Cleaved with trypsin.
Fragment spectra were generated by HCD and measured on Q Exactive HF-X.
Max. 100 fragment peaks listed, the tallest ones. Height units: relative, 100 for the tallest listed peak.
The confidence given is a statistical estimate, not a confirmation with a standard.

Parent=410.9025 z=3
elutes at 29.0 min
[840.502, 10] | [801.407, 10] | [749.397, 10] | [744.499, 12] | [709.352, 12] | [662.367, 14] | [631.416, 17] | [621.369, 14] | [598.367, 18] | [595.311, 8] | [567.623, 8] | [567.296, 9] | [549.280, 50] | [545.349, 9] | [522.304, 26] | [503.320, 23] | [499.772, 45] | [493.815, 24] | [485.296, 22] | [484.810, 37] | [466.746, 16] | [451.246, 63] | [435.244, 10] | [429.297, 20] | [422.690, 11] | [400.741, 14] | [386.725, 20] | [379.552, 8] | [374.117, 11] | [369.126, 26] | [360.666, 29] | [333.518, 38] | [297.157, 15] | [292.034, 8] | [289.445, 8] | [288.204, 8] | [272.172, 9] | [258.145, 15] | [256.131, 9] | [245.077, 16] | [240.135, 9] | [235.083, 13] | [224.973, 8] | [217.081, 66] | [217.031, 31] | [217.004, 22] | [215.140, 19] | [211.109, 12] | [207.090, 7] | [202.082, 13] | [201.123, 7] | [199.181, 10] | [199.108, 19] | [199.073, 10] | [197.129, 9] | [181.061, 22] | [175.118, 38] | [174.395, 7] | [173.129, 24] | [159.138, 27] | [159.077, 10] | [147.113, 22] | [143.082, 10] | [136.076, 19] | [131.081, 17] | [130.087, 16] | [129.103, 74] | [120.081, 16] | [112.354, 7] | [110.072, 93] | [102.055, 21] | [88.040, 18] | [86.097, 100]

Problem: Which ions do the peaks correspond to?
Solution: 147.113: y1 +K, 503.320: y4 +VKE, 631.416: y5 +K, 744.499: y6 +L, 429.297: y7++ +L, 493.815: y8++ +E, 245.077: b2 +DE, 374.117: b3 +E, 129.103: y1-H2O, 130.087: y1-NH3, 258.145: y2-H2O, 484.810: y8-H2O++, 88.040: a1, 217.081: a2, 86.097: imm L/I, 102.055: imm E

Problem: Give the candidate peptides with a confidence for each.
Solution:
1) DEELLKVKEK: 0.99

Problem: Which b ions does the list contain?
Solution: b2 and b3.

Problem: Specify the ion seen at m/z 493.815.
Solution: The peak at m/z 493.815 is assigned to y8++, which represents the last 8 residues (ELLKVKEK), charge 2+.

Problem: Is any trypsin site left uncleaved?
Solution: Missed after K6 and K8; count 2.